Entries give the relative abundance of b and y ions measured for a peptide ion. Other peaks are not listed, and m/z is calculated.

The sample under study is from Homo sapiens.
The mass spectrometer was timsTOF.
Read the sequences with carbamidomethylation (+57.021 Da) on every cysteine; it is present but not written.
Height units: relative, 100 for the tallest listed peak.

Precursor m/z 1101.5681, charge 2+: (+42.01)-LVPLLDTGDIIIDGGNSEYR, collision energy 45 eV
> 255.170;61 "b2"
> 465.307;60 "b4"
> 554.257;57 "y4"
> 578.391;76 "b5"
> 693.418;73 "b6"
> 725.321;96 "y6"
> 782.343;68 "y7"
> 794.466;41 "b7"
> 897.370;65 "y8"
> 966.514;72 "b9"
> 1010.454;73 "y9"
> 1079.598;29 "b10"
> 1123.538;46 "y10"
> 1192.682;100 "b11"
> 1305.766;43 "b12"

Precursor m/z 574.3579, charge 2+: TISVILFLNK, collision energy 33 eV
> 261.156;36 "y2"
> 302.171;18 "b3"
> 374.240;51 "y3"
> 401.239;74 "b4"
> 514.324;19 "b5"
> 521.308;32 "y4"
> 634.392;39 "y5"
> 747.476;46 "y6"
> 846.545;20 "y7"
> 933.577;100 "y8"
> 1046.661;11 "y9"

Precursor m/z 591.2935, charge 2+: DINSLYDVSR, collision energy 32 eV
> 229.118;38 "b2"
> 343.161;51 "b3"
> 361.219;47 "y3"
> 430.193;39 "b4"
> 476.246;67 "y4"
> 639.310;76 "y5"
> 706.341;28 "b6"
> 752.394;100 "y6"
> 821.368;10 "b7"
> 839.426;60 "y7"
> 953.469;35 "y8"

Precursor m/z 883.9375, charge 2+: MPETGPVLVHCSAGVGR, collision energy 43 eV
> 358.143;78 "b3"
> 459.191;100 "b4"
> 843.389;41 "y8"
> 942.457;75 "y9"
> 1055.542;51 "y10"
> 1251.663;36 "y12"

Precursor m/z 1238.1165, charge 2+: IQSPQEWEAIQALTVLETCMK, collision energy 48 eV
> 539.232;77 "y4"
> 683.336;100 "b6"
> 781.358;45 "y6"
> 869.415;97 "b7"
> 880.427;65 "y7"
> 981.474;94 "y8"
> 998.458;100 "b8"
> 1069.495;93 "b9"
> 1094.558;64 "y9"
> 1182.579;81 "b10"
> 1494.759;57 "b13"

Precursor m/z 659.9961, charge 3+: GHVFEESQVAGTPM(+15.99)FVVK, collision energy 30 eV
> 294.156;35 "b3"
> 350.158;43 "b6++"
> 368.707;100 "y6++"
> 393.674;33 "b7++"
> 419.231;60 "y7++"
> 441.224;17 "b4"
> 457.704;21 "b8++"
> 483.260;40 "y9++"
> 507.238;64 "b9++"
> 570.267;37 "b5"
> 571.267;40 "b11++"
> 621.791;51 "b12++"
> 699.310;37 "b6"
> 736.406;43 "y6"
> 786.342;23 "b7"
> 837.454;49 "y7"
> 866.904;17 "b16++"
> 894.475;90 "y8"
> 914.400;66 "b8"
> 916.438;44 "b17++"
> 965.512;29 "y9"
> 1013.469;58 "b9"
> 1064.581;18 "y10"
> 1084.506;30 "b10"
> 1141.527;20 "b11"

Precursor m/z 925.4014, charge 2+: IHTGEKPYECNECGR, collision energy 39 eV
> 352.198;84 "b3"
> 409.219;100 "b4"
> 521.214;79 "y4"
> 926.473;35 "b8"
> 1184.446;69 "y9"
> 1215.546;49 "b10"
> 1441.583;56 "y11"